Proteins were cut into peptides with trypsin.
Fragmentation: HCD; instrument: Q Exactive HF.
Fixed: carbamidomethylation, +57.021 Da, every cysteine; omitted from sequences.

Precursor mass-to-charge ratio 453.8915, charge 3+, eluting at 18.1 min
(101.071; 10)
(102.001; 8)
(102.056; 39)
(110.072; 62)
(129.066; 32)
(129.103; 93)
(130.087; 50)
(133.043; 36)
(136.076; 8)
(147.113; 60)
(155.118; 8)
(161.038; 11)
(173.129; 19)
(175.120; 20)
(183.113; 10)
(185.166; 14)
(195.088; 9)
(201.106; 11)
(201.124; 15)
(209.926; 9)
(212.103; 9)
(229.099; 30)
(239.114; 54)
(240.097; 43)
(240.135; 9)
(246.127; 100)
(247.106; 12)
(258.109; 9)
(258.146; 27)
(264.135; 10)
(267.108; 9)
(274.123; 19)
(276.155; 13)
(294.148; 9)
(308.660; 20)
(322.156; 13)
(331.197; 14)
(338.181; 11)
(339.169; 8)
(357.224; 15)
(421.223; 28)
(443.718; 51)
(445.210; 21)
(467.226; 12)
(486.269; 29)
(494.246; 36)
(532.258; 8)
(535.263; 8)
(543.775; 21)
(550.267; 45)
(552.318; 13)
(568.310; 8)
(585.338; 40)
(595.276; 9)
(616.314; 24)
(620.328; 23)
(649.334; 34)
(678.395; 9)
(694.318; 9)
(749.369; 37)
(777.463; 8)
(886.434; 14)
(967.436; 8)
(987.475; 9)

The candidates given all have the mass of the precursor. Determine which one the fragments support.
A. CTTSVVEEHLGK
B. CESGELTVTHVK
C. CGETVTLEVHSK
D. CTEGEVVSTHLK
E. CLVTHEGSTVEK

CLVTHEGSTVEK, candidate E.

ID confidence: near certain
Peak assignments:
y1 +K: 147.113
y2 +E: 276.155
y6: 620.328
y7 +E: 749.369
y8 +H: 886.434
y8^2+: 443.718
y9 +T: 987.475
y9^2+: 494.246
y10^2+ +V: 543.775
b2 +CL: 274.123
y1-H2O: 129.103
y1-NH3: 130.087
y2-H2O: 258.146
y10-NH3^2+: 535.263
b9-H2O: 967.436
a1: 133.043
a2: 246.127
VTH internal: 338.181
VTHE internal: 467.226
imm. E: 102.056
imm. H: 110.072